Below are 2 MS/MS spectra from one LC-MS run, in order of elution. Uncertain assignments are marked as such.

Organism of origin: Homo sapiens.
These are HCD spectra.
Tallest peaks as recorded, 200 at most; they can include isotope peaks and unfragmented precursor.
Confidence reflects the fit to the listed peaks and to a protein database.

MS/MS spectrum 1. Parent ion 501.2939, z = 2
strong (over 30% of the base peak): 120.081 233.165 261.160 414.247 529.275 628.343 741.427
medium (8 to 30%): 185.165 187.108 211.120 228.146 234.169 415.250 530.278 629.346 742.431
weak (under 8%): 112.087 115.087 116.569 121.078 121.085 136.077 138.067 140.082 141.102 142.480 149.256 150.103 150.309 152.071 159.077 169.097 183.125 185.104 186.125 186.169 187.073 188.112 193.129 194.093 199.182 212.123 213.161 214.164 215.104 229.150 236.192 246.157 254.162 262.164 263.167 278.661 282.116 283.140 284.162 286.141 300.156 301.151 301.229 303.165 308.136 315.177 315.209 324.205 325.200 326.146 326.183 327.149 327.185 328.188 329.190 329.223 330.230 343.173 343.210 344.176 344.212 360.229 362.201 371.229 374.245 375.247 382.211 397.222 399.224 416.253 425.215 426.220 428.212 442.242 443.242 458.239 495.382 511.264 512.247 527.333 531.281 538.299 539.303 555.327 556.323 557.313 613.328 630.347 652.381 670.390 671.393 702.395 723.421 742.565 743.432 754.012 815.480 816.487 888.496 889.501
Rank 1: LFIVDARPA (confidence 99%)
Error: +2.7 ppm | Measured neutral mass: 1000.573 Da | Order not fixed by the main ion series: P8-A9
Annotation: Imm-R-NH3 = 112.087; Imm-F = 120.081; Imm-F iso1 = 121.085; DA-CO internal = 159.077; y2-H2O = 169.097; IV-CO internal = 185.165; IV-CO internal iso1 = 186.169; DA internal = 187.073; y2 = 187.108; y2 iso1 = 188.112; IV internal = 213.161; IV internal iso1 = 214.164; VD internal = 215.104; AR internal = 228.146; AR internal iso1 = 229.150; a2 = 233.165; a2 iso1 = 234.169; RP internal = 254.162; b2 = 261.160; b2 iso1 = 262.164; b2 iso2 = 263.167; VDA internal = 286.141; y3-H2O = 325.200; y3-NH3 = 326.183; y3-NH3 iso1 = 327.185; IVD internal = 328.188; IVD internal iso1 = 329.190; DAR internal = 343.173; y3 = 343.210; DAR internal iso1 = 344.176; y3 iso1 = 344.212; FIV internal = 360.229; b3 = 374.245; b3 iso1 = 375.247; y4-NH3 = 397.222; IVDA internal = 399.224; y4 = 414.247; y4 iso1 = 415.250; y4 iso2 = 416.253; VDAR internal = 442.242; VDAR internal iso1 = 443.242; y5-H2O = 511.264; y5-NH3 = 512.247; y5 = 529.275; y5 iso1 = 530.278; y5 iso2 = 531.281; y6 = 628.343; y6 iso1 = 629.346; y6 iso2 = 630.347; y7-H2O = 723.421; y7 = 741.427; y7 iso1 = 742.431; y7 iso2 = 743.432; b7 = 815.480; b7 iso1 = 816.487; y8 = 888.496; y8 iso1 = 889.501

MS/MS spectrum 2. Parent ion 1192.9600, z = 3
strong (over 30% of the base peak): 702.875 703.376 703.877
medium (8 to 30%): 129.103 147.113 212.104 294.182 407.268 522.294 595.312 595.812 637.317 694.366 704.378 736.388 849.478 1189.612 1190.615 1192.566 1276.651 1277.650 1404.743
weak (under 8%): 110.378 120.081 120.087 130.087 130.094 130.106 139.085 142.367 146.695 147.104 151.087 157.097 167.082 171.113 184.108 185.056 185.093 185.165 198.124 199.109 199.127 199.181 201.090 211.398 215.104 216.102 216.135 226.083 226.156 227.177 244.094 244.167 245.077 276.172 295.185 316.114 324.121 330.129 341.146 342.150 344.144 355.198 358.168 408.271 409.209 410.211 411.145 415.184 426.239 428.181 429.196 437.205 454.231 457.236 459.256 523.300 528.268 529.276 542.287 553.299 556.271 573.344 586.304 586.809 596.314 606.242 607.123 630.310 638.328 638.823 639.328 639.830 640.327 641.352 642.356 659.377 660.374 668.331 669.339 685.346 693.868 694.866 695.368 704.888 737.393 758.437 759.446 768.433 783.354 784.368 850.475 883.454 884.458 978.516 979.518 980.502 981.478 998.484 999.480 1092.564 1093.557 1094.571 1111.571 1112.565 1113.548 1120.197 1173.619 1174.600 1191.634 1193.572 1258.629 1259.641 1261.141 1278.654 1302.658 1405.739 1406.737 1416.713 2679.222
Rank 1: RFYAGGSERSGQ(+0.98)QIVGPPRKKSPNELVDDLFK (confidence 40%); else RFYAGGSERSGQQ(+0.98)IVGPPRKKSPNELVDDLFK (confidence 40%); else RFYAGGSERSGQQIVGPPRKKSPNELVDDLFK picked at isotope +1 (confidence 10%)
Measured neutral mass: 3575.858 Da
Annotation (first sequence): Imm-F = 120.081; y1-H2O = 129.103; y1-NH3 = 130.087; y1-H2O iso1 = 130.106; y1 = 147.113; VG internal = 157.097; SP-H2O internal = 167.082; PN-CO internal = 184.108; SP internal = 185.093; KS-H2O internal = 198.124; KS-H2O internal iso1 = 199.127; PN internal = 212.104; VD internal = 215.104; KS internal = 216.135; NE-H2O internal = 226.083; NE internal = 244.094; y2-H2O = 276.172; y2 = 294.182; y2 iso1 = 295.185; VDD internal = 330.129; PNE internal = 341.146; PNE internal iso1 = 342.150; DDL internal = 344.144; y3 = 407.268; y3 iso1 = 408.271; SPNE internal = 428.181; PNEL internal = 454.231; y4 = 522.294; y4 iso1 = 523.300; PNELV internal = 553.299; b10++ = 556.271; y10-H2O++ = 586.304; y10-H2O++ iso1 = 586.809; y10++ = 595.312; y10++ iso1 = 595.812; y10++ iso2 = 596.314; y11-NH3++ = 630.310; y5 = 637.317; y11++ = 638.823; y11++ iso1 = 639.328; y11++ iso2 = 639.830; y11++ iso3 = 640.327; PNELVD internal = 668.331; PNELVD internal iso1 = 669.339; y12-H2O++ = 693.868; y12-NH3++ = 694.366; y12-NH3++ iso1 = 694.866; y12-NH3++ iso2 = 695.368; y12++ = 702.875; y12++ iso1 = 703.376; y12++ iso2 = 703.877; y12++ iso3 = 704.378; y6 = 736.388; y6 iso1 = 737.393; y7 = 849.478; y7 iso1 = 850.475; y8 = 978.516; y8 iso1 = 979.518; y9 = 1092.564; y10 = 1189.612; y10 iso1 = 1190.615; y11-H2O = 1258.629; y11-H2O iso1 = 1259.641; y11 = 1276.651; y11 iso1 = 1277.650; y11 iso2 = 1278.654; y12 = 1404.743; y12 iso1 = 1405.739; y12 iso2 = 1406.737